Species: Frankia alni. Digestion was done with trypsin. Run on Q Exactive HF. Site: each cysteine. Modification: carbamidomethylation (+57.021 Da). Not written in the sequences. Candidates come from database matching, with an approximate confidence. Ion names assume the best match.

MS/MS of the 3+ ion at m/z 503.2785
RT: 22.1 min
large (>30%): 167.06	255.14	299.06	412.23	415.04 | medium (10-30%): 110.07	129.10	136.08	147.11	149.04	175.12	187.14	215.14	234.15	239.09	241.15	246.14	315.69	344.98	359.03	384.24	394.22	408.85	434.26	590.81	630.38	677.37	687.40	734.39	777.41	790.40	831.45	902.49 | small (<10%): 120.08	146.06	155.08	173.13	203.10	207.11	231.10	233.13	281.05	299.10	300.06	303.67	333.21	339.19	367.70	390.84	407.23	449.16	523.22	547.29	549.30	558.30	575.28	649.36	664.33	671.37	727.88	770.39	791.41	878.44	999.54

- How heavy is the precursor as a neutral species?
  (m/z − 1.00728) × 3 = 1506.814 Da.

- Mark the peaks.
  y1 147.11, y2 234.15, y4 434.26, y6 630.38, y6++ 315.69, y7 687.40, y9 831.45, y10 902.49, y11 999.54, b4 412.23, b5++ 255.14, b6++ 303.67, b7 677.37, b7++ 339.19, b8 734.39, b8++ 367.70, b10 878.44, y1-H2O 129.10, y9-H2O++ 407.23, y13-NH3++ 590.81, b4-H2O 394.22, b5-H2O++ 246.14, a4 384.24

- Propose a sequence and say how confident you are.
    RPGTPPAGSGPVSLSK (very high, 99%)

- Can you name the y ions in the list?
  y1, y2, y4, y6, y7, y9, y10 and y11.